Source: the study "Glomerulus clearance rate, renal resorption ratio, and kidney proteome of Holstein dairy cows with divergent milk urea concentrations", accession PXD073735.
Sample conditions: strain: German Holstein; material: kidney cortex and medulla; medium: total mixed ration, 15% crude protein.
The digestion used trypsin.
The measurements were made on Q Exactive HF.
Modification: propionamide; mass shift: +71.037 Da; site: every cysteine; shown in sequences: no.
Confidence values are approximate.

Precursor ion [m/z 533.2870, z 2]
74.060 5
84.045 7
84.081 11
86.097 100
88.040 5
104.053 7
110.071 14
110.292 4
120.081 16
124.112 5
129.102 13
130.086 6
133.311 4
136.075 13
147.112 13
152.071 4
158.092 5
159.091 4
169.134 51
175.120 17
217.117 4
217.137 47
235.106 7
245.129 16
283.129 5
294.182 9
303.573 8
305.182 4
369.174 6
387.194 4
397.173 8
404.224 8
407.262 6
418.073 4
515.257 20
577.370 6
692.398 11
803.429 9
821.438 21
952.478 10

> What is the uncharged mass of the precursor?
1064.559 Da, which is the difference m/z − 1.00728 multiplied by 2.

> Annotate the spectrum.
147.112 [y1], 294.182 [y2], 407.262 [y3], 577.370 [y5], 692.398 [y6], 821.438 [y7], 952.478 [y8], 245.129 [b2], 129.102 [y1-H2O], 130.086 [y1-NH3], 803.429 [y7-H2O], 217.137 [a2], 84.045 [immonium E-H2O], 84.081 [immonium K-NH3], 86.097 [immonium L/I], 104.053 [immonium M], 120.081 [immonium F]

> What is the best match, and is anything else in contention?
IMEN(+0.98)GLLFK - firm

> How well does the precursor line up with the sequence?
The error is +1.7 ppm, given a calculated m/z of 533.2861.

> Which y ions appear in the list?
y1, y2, y3, y5, y6, y7 and y8.